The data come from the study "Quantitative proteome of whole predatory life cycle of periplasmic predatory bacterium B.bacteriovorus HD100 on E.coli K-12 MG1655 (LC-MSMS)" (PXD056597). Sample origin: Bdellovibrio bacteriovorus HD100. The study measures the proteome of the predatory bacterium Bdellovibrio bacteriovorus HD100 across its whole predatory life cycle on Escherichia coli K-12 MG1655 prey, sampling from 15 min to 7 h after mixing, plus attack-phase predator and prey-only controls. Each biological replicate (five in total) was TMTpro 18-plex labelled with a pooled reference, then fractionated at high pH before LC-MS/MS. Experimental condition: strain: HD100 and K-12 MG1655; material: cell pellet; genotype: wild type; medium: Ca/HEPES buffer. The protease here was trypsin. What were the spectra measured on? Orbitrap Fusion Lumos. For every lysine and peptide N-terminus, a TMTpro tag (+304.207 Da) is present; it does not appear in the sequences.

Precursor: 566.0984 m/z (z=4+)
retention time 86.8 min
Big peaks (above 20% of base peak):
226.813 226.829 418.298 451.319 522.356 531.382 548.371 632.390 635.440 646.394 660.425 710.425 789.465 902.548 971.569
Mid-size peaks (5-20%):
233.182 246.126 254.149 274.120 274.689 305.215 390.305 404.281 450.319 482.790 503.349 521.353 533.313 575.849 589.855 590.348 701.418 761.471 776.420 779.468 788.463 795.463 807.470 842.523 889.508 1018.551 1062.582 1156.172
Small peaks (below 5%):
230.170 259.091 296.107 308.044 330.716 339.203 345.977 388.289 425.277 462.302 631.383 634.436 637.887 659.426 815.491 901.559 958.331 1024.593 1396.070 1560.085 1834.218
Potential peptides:
1. VVEPIQLLTDRLEK - firm
Modified residues: only the fixed ones | Chemical formula: C90[13C]14H179N21[15N]4O29 | Precursor error: -0.3 ppm | Intensity explained: 27% | Cleavages seen: 10 of 13 | Taxon: Bdellovibrio bacteriovorus
Fragment matches: 305.215: intact tag, 339.203: int(PIQ), 404.281: b1, 425.277: y4²⁺, 451.319: y1, 482.790: y5²⁺, 503.349: b2, 533.313: y6²⁺, 589.855: y7²⁺, 632.390: b3, 637.887: y8-NH3²⁺, 646.394: y8²⁺, 701.418: y9-H2O²⁺, 710.425: y9²⁺, 815.491: y11²⁺, 842.523: b5